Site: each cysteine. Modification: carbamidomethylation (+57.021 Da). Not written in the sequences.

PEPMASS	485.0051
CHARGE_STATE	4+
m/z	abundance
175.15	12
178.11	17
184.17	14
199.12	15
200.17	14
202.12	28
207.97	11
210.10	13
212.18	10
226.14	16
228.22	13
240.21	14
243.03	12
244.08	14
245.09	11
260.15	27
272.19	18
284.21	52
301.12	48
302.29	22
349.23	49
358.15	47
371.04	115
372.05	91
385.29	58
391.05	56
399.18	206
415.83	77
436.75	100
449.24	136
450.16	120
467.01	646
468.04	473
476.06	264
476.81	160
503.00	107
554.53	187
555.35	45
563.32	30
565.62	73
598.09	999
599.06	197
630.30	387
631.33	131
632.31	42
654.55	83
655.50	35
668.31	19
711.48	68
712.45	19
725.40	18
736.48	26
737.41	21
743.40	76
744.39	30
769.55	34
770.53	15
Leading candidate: [Formyl]-SQKEEISDQKPIEHIK 65%; alternatively S[Formyl]QKEEISDQKPIEHIK 25%; alternatively anything else 10%
Too few site-determining ions to place the modification firmly.
Source protein: SWI/SNF complex subunit SWI3 (SWI3, P32591); Position in protein: 639-654; Neutral mass: 1935.991 Da
Annotation, assuming the first: y2 260.15; y6 736.48; y9 2+ 554.53; y10 2+ 598.09; y10 3+ 399.18; y11 2+ 654.55; y11 3+ 436.75; b5 630.30; b6 743.40; b7 2+ 415.83; b5 isotope 631.33; b6 isotope 744.39

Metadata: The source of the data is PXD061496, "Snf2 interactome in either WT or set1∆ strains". Sample origin: Saccharomyces cerevisiae. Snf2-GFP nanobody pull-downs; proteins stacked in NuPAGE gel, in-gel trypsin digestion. The digesting enzyme was trypsin. The instrument was Orbitrap Fusion. Fragments were measured at unit resolution, so match them within 0.5 m/z.